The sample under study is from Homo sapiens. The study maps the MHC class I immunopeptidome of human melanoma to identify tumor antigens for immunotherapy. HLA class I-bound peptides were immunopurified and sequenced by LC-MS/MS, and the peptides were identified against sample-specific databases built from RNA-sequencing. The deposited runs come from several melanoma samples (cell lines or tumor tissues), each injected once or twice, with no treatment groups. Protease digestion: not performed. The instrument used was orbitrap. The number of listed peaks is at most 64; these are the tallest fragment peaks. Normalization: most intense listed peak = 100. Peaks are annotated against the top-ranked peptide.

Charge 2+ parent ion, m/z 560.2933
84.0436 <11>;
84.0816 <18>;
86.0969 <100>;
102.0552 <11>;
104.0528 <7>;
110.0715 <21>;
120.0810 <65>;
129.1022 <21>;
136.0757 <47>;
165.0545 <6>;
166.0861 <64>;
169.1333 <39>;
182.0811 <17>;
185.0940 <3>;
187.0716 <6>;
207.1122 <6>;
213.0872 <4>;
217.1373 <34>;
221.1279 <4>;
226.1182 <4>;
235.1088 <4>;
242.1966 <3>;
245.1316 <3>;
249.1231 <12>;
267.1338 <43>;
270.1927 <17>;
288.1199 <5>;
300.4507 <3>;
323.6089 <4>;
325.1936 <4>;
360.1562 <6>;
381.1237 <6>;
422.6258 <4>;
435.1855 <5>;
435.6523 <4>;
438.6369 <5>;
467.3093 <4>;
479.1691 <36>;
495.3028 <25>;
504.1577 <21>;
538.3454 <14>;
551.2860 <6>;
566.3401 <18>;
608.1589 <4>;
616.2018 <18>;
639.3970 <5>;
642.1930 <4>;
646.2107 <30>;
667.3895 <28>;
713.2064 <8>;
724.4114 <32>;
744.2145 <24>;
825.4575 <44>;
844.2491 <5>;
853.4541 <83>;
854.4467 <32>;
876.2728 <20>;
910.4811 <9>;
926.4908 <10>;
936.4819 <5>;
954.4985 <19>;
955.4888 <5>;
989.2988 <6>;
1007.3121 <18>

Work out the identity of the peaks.
166.09 is y1, 267.13 is y2, 270.19 is b2, 495.30 is b4, 566.34 is b5, 667.39 is b6, 724.41 is b7, 853.45 is b8, 954.50 is b9, 249.12 is y2-H2O, 435.19 is y4-H2O, 325.19 is b6-H2O^2, 936.48 is b9-H2O, 242.20 is a2, 467.31 is a4, 538.35 is a5, 639.40 is a6, 825.46 is a8, 551.29 is p-H2O^2, 187.07 is int. GE, 226.12 is int. PQ, 288.12 is int. TGE, 84.04 is Imm-E-H2O, 86.10 is Imm-L/I, 102.06 is Imm-E, 120.08 is Imm-F

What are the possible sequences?
RLPQATGETF, very high, 99%

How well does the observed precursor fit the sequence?
The calculated value is m/z 560.2933, and the resulting error is 0.0 ppm.